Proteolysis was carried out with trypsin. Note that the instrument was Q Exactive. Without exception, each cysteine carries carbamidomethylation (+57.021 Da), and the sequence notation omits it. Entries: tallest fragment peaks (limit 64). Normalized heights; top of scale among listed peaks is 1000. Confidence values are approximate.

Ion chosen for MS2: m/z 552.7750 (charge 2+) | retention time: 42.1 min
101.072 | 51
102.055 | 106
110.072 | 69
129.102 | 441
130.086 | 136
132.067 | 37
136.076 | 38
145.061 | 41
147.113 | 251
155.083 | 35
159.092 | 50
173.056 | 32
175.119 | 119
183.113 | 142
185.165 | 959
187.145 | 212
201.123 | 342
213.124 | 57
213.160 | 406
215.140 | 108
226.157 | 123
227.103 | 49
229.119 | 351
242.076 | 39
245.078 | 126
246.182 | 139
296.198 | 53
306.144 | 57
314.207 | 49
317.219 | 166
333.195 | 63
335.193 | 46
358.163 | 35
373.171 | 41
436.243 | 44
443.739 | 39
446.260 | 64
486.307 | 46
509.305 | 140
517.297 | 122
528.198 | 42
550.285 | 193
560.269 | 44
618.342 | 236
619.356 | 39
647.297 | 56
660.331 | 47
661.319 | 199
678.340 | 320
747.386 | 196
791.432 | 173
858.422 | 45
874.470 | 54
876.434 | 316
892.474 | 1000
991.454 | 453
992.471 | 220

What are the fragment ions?
immonium E = 102.055, y1-H2O = 129.102, y1-NH3 = 130.086, y1 = 147.113, a2 = 201.123, b2 = 229.119, y2 = 246.182, y3 = 317.219, b3 = 358.163, internal TAEA = 373.171, y4 = 446.260, y5 = 517.297, y6 = 618.342, y7 = 747.386, y8-H2O = 858.422, y8 = 876.434, y9 = 991.454

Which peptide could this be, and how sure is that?
- IDEETAEAVK: firm
Probable second peptide in the scan: IVTLQNTSTK (2+, m/z 552.82): b2 = 213.160, b3 = 314.207, y3 = 335.193, y4 = 436.243, y5 = 550.285, y6 = 678.340, y7 = 791.432, y8 = 892.474